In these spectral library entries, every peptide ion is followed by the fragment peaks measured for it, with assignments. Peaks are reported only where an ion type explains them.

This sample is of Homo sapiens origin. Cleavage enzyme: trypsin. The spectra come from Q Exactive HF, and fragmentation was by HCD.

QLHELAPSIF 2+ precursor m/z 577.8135
101.071	19	a1
102.056	8	imm E
110.072	36	imm H
120.081	100	imm F
157.098	7	internal PS-CO
166.086	54	y1
167.082	9	internal PS-H2O
173.129	19	internal SI-CO
183.113	6	internal SI-H2O
185.092	11	internal PS
201.123	34	internal SI
242.150	9	b2
251.151	5	internal LH
279.171	6	y2
362.184	9	b3-NH3
379.209	7	b3
451.229	5	internal HELA
490.240	6	b4-H2O
491.227	7	b4-NH3
508.251	8	b4
603.324	5	b5-H2O
604.311	9	b5-NH3
621.335	19	b5
674.362	7	b6-H2O
675.351	8	b6-NH3
692.373	44	b6
858.445	7	b8-H2O
876.453	6	b8
Certainty: very high, 99%

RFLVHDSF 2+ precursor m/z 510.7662
110.072	100	imm H
120.081	33	imm F
166.087	14	y1
175.071	3	internal DS-CO
203.067	5	internal DS
237.135	3	internal VH
253.093	18	internal HD
253.118	4	y2
327.197	22	b5++
384.711	46	b6++
389.266	5	a3
417.260	15	b3
419.220	6	b7-H2O++
428.228	9	b7++
488.334	32	a4
501.757	3	p-H2O++
505.204	3	y4
516.329	60	b4
625.394	5	a5
653.388	11	b5
768.418	3	b6
Certainty: high, 95%

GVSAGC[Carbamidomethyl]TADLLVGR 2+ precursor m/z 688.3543
129.102	100	a2
131.082	24	internal SA-CO
133.043	19	imm C(cam)
157.097	49	b2
158.093	8	y1-NH3
159.077	24	internal SA
175.119	21	y1
198.088	5	internal SAG-H2O
216.098	10	internal SAG
218.060	6	internal GC[Carbamidomethyl]
226.119	53	b3-H2O
232.141	51	y2
244.129	26	b3
297.156	18	b4-H2O
331.209	35	y3
372.191	4	b5
413.742	6	y8-H2O++
444.293	26	y4
557.377	40	y5
672.405	31	y6
743.442	30	y7
844.489	65	y8
1004.520	30	y9
1061.542	84	y10
1132.582	19	y11
1219.604	26	y12
Certainty: very high, 99%